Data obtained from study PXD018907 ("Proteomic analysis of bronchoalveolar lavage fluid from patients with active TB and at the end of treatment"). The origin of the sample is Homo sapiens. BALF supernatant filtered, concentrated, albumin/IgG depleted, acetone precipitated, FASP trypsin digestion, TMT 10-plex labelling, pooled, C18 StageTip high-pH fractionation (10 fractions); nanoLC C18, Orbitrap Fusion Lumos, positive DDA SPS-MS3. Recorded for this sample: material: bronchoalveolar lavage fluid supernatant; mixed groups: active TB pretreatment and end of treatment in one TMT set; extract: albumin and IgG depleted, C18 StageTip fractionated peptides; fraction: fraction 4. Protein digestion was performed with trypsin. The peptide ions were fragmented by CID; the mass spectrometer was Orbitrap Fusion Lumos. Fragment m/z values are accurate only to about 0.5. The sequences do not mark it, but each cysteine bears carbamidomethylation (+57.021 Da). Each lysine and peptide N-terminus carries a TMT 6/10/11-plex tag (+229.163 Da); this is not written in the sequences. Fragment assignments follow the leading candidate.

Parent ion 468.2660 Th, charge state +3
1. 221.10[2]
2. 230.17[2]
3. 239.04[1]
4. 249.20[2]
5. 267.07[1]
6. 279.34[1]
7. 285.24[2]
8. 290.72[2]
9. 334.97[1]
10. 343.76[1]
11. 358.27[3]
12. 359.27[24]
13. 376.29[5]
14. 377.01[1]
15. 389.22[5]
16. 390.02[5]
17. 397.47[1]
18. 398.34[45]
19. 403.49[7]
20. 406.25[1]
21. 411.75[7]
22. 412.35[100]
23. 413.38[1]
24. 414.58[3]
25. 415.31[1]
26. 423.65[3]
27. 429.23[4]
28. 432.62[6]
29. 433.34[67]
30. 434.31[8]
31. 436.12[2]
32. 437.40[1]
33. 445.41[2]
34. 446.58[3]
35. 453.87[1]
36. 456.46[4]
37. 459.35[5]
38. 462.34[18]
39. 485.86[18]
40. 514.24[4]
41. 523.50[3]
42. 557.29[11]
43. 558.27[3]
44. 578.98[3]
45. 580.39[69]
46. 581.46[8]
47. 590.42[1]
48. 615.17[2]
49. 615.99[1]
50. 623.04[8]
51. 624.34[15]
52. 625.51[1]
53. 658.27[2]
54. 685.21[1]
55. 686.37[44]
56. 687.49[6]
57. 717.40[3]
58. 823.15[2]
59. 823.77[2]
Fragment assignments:
y4++ or y1-NH3+	359.27
y1+	376.29
b5++	412.35
y5++	423.65
b2+	429.23
y2+	433.34
y2+ iso1	434.31
parent-H2O+++	462.34
b6++	485.86
y7++	523.50
b3+	557.29
b3+ iso1	558.27
y3+	580.39
y3+ iso1	581.46
b4+	686.37
b4+ iso1	687.49
y4+	717.40
Candidate sequences: {"QAQEHFGK": 0.99}
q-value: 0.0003 | Source protein: Serotransferrin (TF, P02787) | Residues: 288-295 | Taxon: Homo sapiens | Peptide ends: one end was not made by the enzyme